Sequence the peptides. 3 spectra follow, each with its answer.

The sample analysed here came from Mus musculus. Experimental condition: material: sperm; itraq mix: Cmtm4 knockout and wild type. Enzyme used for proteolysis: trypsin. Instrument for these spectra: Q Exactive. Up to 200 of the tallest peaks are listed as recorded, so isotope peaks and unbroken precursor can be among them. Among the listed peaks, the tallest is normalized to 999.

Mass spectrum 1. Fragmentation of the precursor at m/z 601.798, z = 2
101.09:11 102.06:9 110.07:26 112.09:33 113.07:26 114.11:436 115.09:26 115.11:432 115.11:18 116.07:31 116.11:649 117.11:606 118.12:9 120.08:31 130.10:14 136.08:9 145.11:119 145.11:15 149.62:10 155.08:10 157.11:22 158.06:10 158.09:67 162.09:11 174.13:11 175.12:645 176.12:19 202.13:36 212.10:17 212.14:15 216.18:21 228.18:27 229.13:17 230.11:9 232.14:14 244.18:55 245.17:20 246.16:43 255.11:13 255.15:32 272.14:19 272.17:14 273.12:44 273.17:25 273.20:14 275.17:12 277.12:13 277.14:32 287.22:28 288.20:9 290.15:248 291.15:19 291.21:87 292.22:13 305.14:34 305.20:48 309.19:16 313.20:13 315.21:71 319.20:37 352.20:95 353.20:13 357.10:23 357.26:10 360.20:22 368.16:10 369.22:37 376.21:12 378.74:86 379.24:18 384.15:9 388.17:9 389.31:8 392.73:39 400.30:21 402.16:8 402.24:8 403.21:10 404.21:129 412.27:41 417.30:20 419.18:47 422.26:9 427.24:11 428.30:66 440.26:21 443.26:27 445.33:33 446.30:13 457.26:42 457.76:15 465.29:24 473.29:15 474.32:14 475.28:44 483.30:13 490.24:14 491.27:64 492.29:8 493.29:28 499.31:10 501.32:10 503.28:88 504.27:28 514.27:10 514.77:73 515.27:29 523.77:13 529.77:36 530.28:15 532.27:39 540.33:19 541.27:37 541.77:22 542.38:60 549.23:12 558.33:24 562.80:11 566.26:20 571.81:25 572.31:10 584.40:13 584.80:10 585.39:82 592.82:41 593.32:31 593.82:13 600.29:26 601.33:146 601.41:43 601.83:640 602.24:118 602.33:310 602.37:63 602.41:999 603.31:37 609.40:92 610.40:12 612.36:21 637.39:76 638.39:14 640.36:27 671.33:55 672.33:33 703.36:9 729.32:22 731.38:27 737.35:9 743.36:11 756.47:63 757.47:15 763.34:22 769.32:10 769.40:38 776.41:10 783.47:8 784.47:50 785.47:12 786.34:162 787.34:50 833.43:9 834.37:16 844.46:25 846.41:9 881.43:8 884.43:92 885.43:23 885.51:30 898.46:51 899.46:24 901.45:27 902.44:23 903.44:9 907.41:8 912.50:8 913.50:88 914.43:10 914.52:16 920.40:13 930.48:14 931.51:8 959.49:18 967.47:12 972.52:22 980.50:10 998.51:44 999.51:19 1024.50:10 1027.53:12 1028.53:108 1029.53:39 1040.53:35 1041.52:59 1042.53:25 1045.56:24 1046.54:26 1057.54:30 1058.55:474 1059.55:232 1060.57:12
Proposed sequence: [iTRAQ4plex]-C[Carbamidomethyl]NLAC[Carbamidomethyl]APPR, confident, 99%
Mods: an iTRAQ 4-plex tag on the N-terminus, carbamidomethylation on C1 and carbamidomethylation on C5
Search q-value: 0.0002
Peak labels: 112.09 (imm R-NH3), 114.11 (tag reporter), 115.11 (tag reporter), 115.11 (tag reporter), 116.11 (tag reporter), 117.11 (tag reporter), 118.12 (tag reporter iso1), 145.11 (cleaved tag), 157.11 (y1-H2O), 158.09 (y1-NH3), 175.12 (y1), 176.12 (y1 iso1), 255.15 (y2-NH3), 272.17 (y2), 277.14 (a1), 305.14 (b1), 352.20 (y3-NH3), 353.20 (y3-NH3 iso1), 369.22 (y3), 419.18 (b2), 440.26 (y4), 504.27 (a3), 532.27 (b3), 671.33 (y6), 672.33 (y6 iso1), 763.34 (b5), 834.37 (b6), 881.43 (y8-NH3), 898.46 (y8), 899.46 (y8 iso1)

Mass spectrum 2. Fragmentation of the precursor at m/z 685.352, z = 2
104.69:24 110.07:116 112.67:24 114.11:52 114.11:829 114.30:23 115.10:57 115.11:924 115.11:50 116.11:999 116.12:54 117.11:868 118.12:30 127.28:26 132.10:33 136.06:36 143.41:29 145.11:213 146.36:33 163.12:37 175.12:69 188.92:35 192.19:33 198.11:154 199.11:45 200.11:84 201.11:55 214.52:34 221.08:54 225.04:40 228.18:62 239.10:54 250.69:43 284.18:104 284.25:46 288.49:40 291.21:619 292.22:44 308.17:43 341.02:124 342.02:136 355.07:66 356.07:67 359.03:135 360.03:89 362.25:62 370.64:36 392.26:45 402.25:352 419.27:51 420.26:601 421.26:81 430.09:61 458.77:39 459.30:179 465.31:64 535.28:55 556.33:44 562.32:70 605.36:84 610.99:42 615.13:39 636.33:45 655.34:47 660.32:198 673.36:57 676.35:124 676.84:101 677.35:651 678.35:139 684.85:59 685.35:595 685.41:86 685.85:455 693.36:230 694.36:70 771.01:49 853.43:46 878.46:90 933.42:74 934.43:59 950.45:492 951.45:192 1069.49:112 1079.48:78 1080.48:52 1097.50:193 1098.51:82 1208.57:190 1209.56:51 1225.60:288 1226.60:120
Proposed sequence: [iTRAQ4plex]-RFNDGTDEK[iTRAQ4plex], confident, 99%
Mods: an iTRAQ 4-plex tag on the N-terminus and an iTRAQ 4-plex tag on K9
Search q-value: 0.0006
Peak labels: 114.11 (tag reporter), 114.11 (tag reporter), 115.10 (tag reporter), 115.11 (tag reporter), 115.11 (tag reporter), 116.11 (tag reporter), 116.12 (tag reporter), 117.11 (tag reporter), 118.12 (tag reporter iso1), 145.11 (cleaved tag), 291.21 (y1), 292.22 (y1 iso1), 402.25 (y2-H2O), 420.26 (y2), 421.26 (y2 iso1), 535.28 (y3), 562.32 (b3), 636.33 (y4), 660.32 (b4-NH3), 676.35 (p-H2O++), 676.84 (p-NH3++), 677.35 (b4), 678.35 (b4 iso1), 685.35 (p++), 685.85 (p++ iso1), 693.36 (y5), 694.36 (y5 iso1), 933.42 (b7-NH3), 934.43 (b7-NH3 iso1), 950.45 (b7), 951.45 (b7 iso1), 1069.49 (y8), 1079.48 (b8), 1080.48 (b8 iso1)

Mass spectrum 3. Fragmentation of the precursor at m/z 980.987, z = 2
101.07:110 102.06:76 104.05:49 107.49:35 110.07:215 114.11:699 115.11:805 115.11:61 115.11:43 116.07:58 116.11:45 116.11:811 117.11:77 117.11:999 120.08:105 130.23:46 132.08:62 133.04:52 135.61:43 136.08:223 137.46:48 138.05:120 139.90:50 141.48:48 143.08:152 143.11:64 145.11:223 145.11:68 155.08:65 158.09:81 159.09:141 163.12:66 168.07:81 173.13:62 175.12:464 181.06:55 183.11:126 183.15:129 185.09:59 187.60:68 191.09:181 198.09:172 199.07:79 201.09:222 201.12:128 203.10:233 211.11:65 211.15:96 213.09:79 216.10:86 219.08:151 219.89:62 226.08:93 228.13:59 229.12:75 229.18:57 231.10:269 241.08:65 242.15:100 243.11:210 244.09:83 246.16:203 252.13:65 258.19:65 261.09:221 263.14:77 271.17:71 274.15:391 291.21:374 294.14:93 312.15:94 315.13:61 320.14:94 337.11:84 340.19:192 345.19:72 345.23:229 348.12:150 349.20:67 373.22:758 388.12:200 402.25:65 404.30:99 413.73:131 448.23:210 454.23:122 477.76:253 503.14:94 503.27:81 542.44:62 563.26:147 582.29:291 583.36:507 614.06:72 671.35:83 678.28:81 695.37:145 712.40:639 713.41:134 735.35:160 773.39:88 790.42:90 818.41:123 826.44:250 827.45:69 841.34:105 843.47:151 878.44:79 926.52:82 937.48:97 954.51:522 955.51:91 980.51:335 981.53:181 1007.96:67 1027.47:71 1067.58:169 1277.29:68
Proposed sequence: [iTRAQ4plex]-EVPLENQLQSMEVTEA, confident, 99%
Mods: an iTRAQ 4-plex tag on the N-terminus
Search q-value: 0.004
Peak labels: 101.07 (imm Q), 102.06 (imm E), 104.05 (imm M), 114.11 (tag reporter), 115.11 (tag reporter), 115.11 (tag reporter), 115.11 (tag reporter), 116.11 (tag reporter), 116.11 (tag reporter), 117.11 (tag reporter), 117.11 (tag reporter), 145.11 (cleaved tag), 201.09 (y2-H2O), 246.16 (a1), 274.15 (b1), 320.14 (y3), 340.19 (PLE internal), 345.23 (a2), 348.12 (SME internal), 373.22 (b2), 454.23 (PLEN internal), 582.29 (PLENQ internal), 583.36 (b4), 695.37 (PLENQL internal), 712.40 (b5), 713.41 (b5 iso1), 826.44 (b6), 827.45 (b6 iso1), 937.48 (b7-NH3), 954.51 (b7), 955.51 (b7 iso1), 1067.58 (b8)